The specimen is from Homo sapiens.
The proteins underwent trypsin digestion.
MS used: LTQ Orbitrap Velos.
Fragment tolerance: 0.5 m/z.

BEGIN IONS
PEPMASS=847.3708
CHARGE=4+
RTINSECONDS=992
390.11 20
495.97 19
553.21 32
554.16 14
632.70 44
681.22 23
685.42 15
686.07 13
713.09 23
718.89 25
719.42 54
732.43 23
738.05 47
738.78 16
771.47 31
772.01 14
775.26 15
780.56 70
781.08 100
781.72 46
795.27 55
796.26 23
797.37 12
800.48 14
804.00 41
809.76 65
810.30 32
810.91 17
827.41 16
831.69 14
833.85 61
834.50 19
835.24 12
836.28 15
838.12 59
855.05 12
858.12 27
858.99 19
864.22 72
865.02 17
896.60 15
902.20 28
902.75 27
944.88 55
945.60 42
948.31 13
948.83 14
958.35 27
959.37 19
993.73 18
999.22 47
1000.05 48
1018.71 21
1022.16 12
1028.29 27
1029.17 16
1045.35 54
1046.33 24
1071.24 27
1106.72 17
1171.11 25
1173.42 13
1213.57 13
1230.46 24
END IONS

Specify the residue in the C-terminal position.
It is arginine (R).

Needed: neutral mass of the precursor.
3385.454 Da = 4 × (m/z − 1.00728).

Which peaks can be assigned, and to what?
[(390.11, "y3 +SQR"), (553.21, "y4 +Y"), (681.22, "y5 +Q"), (795.27, "y6 +N"), (958.35, "y7 +Y"), (1045.35, "y8 +S"), (1173.42, "y9 +Q"), (1230.46, "y10 +G"), (809.76, "y14++"), (902.20, "y16++ +SP"), (835.24, "b7"), (836.28, "b15++"), (686.07, "b19+++"), (738.78, "b21+++ +TG"), (945.60, "b26+++"), (1000.05, "b27+++ +Y"), (827.41, "b15-H2O++"), (1028.29, "b19++ or y8-NH3"), (554.16, "y4 isotope"), (796.26, "y6 isotope"), (959.37, "y7 isotope"), (1046.33, "y8 isotope")]

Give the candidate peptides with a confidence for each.
GWRCDNCRRPGGEPSPEGTTGQSYNQYSQR - good